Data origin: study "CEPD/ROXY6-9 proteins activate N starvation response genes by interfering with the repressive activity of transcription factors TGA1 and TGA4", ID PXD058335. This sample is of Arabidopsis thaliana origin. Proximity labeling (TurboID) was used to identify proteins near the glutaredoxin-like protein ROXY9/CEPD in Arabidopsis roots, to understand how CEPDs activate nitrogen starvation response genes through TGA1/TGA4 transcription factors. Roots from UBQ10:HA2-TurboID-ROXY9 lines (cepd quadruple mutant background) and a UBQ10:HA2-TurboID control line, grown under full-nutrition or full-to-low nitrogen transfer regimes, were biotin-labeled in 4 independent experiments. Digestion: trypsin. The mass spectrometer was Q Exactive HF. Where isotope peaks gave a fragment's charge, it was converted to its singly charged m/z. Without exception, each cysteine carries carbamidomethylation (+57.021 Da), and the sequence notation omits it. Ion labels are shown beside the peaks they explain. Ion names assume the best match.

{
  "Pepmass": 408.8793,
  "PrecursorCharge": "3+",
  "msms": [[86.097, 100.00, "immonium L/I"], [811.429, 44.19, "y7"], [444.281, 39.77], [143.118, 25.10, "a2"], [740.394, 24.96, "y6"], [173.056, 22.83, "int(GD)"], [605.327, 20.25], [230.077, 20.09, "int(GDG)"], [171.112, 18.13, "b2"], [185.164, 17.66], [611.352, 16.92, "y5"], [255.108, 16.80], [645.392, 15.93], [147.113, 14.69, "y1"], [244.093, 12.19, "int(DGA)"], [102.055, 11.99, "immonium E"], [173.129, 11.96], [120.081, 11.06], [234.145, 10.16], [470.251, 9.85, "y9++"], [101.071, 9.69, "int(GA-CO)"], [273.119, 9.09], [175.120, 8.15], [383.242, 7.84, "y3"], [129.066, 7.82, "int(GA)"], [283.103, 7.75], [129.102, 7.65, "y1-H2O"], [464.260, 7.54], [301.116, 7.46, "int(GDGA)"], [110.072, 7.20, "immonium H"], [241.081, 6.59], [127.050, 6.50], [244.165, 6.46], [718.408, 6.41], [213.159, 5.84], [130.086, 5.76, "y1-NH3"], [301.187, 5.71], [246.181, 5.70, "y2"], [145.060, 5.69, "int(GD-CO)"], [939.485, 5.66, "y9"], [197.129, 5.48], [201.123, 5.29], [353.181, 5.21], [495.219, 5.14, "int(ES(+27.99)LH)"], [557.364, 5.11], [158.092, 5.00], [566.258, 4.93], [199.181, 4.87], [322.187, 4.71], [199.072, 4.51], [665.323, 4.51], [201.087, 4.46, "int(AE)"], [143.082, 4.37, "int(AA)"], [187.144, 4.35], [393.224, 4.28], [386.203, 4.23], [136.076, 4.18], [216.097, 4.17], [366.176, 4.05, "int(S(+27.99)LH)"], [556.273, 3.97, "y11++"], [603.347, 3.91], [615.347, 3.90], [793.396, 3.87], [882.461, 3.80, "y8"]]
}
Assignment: LGDGAAES(+27.99)LHVK
Certainty: 0.85
Elemental formula: C52H85N15O19
Intensity explained: 58%
Backbone bonds with an ion: 10 of 11
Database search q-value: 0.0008
Observed mass: 1223.616 Da
Order not fixed by the main ion series: S8-L9